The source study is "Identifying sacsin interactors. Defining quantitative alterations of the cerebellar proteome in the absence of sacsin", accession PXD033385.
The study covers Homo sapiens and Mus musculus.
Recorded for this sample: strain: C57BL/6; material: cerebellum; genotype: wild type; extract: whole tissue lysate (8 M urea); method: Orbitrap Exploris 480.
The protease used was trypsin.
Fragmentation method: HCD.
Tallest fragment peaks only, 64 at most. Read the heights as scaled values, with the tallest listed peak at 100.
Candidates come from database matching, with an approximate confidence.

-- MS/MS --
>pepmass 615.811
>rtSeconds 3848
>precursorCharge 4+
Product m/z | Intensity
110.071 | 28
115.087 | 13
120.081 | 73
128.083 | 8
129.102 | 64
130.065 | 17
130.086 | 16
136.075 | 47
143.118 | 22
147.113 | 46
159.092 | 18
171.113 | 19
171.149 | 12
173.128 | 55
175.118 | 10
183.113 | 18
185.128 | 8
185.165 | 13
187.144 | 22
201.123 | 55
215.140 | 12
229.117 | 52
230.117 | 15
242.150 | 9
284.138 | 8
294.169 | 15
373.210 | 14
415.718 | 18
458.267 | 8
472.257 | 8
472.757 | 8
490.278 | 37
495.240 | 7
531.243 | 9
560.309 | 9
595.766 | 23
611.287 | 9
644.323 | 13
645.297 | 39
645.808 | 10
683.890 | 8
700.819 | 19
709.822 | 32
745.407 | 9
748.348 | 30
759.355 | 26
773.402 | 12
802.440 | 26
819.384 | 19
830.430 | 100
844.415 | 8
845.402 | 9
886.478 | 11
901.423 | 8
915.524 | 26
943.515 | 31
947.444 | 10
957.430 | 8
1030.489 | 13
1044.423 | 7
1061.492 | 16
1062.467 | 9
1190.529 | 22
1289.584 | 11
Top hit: GRLYPWGIVEVENQAHCDFVK
Certainty: 0.99
Elemental formula: C112H166N30O31S
Matched intensity: 74%
Bonds covered: 14 of 20
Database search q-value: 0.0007
Measured neutral mass: 2459.215 Da
Residues whose order the peaks leave open: G1-Y4, C17-V20
What each peak is: 830.43 b7, 120.08 imm F, 129.10 y1-H2O, 201.12 VE-CO internal, 229.12 VE internal, 136.08 imm Y, 147.11 y1, 645.30 y11 2+, 490.28 b4, 709.82 y12 2+, 943.52 b8, 748.35 y6, 110.07 imm H, 915.52 a8, 802.44 a7, 759.36 y13 2+, 595.77 y10 2+, 143.12 GI-CO internal, 1190.53 y10, 819.38 y7, 700.82 y12-H2O 2+, 171.11 GI internal, 159.09 imm W, 415.72 b7 2+, 1061.49 y9, 130.09 y1-NH3, 294.17 b5 2+, 773.40 b6, 1289.58 y11, 947.44 y8, 611.29 y5, 531.24 y9 2+, 472.76 b8 2+ 13C, 472.26 b8 2+, 284.14 PW internal, 844.42 y15 2+